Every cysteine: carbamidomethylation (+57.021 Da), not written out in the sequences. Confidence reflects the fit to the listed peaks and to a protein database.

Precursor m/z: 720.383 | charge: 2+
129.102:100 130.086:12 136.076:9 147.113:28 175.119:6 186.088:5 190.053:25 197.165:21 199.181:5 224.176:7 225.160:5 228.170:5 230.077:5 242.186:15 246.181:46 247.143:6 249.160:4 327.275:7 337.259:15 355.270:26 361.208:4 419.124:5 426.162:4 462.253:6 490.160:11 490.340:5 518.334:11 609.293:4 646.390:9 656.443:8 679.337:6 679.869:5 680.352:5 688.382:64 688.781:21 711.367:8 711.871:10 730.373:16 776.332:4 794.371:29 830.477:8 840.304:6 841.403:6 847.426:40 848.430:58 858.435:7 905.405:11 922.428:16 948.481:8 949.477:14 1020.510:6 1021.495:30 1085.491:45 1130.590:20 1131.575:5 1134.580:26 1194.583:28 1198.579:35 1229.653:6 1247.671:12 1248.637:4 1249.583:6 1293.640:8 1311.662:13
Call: KLIYQGQM[+15.9949]TDVK
Conf.: 99%
Mods: oxidation on M8 | Intensity explained: 68% | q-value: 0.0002 | Measured neutral mass: 1438.751 Da | Order taken from the database: G6-Q7
Ions assigned:
m/z 147.113: y(1)+ +K
m/z 246.181: y(2)+ +V
m/z 361.208: y(3)+ +D
m/z 462.253: y(4)+ +T
m/z 609.293: y(5)+ +M[+15.9949]
m/z 794.371: y(7)+ +GQ
m/z 922.428: y(8)+ +Q
m/z 1085.491: y(9)+ +Y
m/z 1198.579: y(10)+ +I
m/z 1311.662: y(11)+ +L
m/z 242.186: b(2)+ +KL
m/z 355.270: b(3)+ +I
m/z 518.334: b(4)+ +Y
m/z 646.390: b(5)+ +Q
m/z 1194.583: b(10)+
m/z 1293.640: b(11)+ +V
m/z 129.102: y(1)-H2O+
m/z 130.086: y(1)-NH3+
m/z 228.170: y(2)-H2O+
m/z 730.373: y(7)-CH4SO+
m/z 858.435: y(8)-CH4SO+
m/z 905.405: y(8)-NH3+
m/z 1021.495: y(9)-CH4SO+
m/z 1134.580: y(10)-CH4SO+
m/z 224.176: b(2)-H2O+
m/z 225.160: b(2)-NH3+
m/z 337.259: b(3)-H2O+
m/z 1130.590: b(10)-CH4SO+
m/z 1229.653: b(11)-CH4SO+
m/z 327.275: a(3)+
m/z 490.340: a(4)+
m/z 688.382: precursor-CH4SO++
m/z 711.871: precursor-NH3++
m/z 186.088: internal QG
m/z 136.076: imm Y

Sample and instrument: Enzymatic digestion was performed using trypsin. Fragmentation technique: HCD.